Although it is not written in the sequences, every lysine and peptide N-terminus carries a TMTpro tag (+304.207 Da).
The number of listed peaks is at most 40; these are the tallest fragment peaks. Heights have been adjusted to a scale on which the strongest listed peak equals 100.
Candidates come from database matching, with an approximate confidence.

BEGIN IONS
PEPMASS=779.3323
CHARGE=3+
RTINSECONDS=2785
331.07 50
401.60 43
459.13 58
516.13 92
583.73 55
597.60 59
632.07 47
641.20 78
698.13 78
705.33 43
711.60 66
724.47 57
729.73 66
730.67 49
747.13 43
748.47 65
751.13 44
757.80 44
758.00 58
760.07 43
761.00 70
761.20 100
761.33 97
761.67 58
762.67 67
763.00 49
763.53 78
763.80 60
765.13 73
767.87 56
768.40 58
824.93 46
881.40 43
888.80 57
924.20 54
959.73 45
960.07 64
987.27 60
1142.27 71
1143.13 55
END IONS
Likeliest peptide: GGHMDDGGYSMNFNMSS(-h2o)SR
Probability correct: 30%
Alternatives: GGHMDDGGYSMNFNMSSS(-h2o)R [30%]; GGHMDDGGYSMNFNMS(-h2o)SSR [25%]
Measured neutral mass: 2334.975 Da
Peak assignments, taking the likeliest candidate:
331.07,y3
641.20,b10++
767.87,y14++
924.20,y8
960.07,b15++

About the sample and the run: Source species: Homo sapiens. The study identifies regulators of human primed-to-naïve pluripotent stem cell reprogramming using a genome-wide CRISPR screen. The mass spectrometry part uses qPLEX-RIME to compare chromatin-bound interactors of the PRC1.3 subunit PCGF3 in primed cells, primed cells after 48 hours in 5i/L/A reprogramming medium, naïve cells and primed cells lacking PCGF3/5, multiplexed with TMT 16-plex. The sample: material: pluripotent stem cell chromatin; extract: anti-PCGF3+5 chromatin immunoprecipitation (RIME). Digested with trypsin. MS instrument: Orbitrap Fusion Lumos | fragmentation: CID. Fragment masses are of low resolution, good to about 0.5 m/z.